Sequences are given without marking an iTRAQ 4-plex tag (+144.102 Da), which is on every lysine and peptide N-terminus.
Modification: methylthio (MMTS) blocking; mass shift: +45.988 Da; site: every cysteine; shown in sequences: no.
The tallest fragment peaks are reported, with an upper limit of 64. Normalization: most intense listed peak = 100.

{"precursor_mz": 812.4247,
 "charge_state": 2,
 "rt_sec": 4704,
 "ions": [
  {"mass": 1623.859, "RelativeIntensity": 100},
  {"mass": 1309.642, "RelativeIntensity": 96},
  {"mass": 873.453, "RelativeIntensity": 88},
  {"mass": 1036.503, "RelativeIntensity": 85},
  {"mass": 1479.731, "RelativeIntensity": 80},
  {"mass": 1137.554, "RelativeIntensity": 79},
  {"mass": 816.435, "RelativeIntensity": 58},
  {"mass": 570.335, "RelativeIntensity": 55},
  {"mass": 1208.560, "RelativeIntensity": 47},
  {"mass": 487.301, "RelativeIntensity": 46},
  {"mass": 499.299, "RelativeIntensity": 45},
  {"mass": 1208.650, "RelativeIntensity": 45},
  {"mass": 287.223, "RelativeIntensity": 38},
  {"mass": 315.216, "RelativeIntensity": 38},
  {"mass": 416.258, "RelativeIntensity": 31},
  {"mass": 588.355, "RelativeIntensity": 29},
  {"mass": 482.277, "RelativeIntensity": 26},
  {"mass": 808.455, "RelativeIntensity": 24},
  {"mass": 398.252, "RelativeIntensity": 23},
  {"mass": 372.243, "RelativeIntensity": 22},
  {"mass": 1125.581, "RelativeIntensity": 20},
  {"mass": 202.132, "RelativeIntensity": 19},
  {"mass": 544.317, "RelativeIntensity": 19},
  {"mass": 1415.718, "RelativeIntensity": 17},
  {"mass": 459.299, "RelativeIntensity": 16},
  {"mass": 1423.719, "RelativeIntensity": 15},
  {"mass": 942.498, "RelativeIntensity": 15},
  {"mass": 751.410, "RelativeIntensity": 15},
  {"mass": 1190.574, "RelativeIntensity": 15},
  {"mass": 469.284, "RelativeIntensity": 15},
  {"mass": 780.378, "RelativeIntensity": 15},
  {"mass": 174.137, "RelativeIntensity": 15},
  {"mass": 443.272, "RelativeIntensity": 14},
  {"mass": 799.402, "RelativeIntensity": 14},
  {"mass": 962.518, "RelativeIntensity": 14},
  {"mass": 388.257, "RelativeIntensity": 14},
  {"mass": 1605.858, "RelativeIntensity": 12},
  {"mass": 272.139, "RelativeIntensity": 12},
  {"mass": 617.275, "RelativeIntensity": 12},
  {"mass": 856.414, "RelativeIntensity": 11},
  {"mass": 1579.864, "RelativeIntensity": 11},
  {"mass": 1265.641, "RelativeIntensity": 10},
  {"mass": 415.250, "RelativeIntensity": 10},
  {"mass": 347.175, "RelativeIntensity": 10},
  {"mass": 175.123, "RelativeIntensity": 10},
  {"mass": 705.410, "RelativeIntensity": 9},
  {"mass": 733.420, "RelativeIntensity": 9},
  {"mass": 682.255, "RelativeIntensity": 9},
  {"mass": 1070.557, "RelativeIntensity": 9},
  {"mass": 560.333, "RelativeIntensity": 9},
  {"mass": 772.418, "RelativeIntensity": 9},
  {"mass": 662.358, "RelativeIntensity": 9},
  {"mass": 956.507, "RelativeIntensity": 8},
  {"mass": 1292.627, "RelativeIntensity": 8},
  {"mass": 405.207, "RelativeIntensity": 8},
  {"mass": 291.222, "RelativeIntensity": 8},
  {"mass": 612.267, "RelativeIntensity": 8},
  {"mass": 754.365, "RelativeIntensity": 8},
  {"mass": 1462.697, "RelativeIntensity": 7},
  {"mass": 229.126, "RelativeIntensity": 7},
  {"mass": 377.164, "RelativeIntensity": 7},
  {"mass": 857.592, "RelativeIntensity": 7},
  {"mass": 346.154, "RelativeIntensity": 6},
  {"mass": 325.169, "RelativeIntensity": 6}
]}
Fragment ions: 499.299: y4, 662.358: y5, 816.435: y7, 873.453: y8, 1036.503: y9, 1137.554: y10, 1309.642: y12, 202.132: b1, 315.216: b2, 416.258: b3, 487.301: b4, 588.355: b5, 751.410: b6, 962.518: b9, 1125.581: b10, 272.139: y2-NH3, 482.277: y4-NH3, 799.402: y7-NH3, 856.414: y8-NH3, 1190.574: y11-H2O, 1292.627: y12-NH3, 398.252: b3-H2O, 469.284: b4-H2O, 570.335: b5-H2O, 174.137: a1, 287.223: a2, 1623.859: prec
Candidate: GITATYGPGYPLNR
Probability correct: 0.99
Could also be: -
Mods: only the fixed ones
Chemical formula: C71[13C]3H114N19[15N]O21
Cleavages seen: 9 of 13
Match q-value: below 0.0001
Source protein: TonB-dependent receptor (DN052_10960, A0A2W1K2G1)
Position in protein: 164-177
Taxon: Acidithiobacillus ferrooxidans
Precursor neutral mass: 1622.835 Da
Stretches of unproven order: P8-G9, P11-R14

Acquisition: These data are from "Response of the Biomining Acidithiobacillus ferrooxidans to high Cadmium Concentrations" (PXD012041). Material from Acidithiobacillus ferrooxidans ATCC 53993 was analysed. Recorded for this sample: strain: ATCC 53993; material: cells; itraq mix: control (114), adapted to 100 mM CdSO4 (115), 60 min shock in 75 mM CdSO4 (116). Digestion enzyme: trypsin. The instrument in this experiment was TripleTOF 5600.